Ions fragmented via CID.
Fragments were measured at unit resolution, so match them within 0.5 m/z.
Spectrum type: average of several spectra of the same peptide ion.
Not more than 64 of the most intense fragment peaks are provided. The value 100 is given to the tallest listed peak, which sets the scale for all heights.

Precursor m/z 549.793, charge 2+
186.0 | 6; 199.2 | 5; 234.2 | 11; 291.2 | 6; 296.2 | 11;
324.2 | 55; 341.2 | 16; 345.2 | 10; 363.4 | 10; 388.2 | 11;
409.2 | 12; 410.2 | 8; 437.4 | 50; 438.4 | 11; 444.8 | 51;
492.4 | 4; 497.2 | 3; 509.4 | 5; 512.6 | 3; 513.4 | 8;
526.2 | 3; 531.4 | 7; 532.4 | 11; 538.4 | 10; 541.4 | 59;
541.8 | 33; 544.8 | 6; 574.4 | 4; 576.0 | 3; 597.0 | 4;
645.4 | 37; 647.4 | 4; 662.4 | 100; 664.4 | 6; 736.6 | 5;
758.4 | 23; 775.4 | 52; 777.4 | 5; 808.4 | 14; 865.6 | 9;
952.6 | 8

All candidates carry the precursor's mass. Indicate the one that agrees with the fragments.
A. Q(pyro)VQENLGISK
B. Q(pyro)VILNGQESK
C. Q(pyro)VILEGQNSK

Q(pyro)VILNGQESK, labeled B. b and y ions with a match: 4 for A, 11 for B and 9 for C.

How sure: 99%
Labelled peaks: 234.2 y2, 296.2 a3, 324.2 b3, 345.2 y3-H2O, 363.4 y3, 388.2 y7^2, 409.2 a4, 437.4 b4, 438.4 b4 M+1, 444.8 y8^2, 531.4 y5-NH3, 645.4 y6-NH3, 662.4 y6, 736.6 b7, 758.4 y7-NH3, 775.4 y7, 865.6 b8, 952.6 b9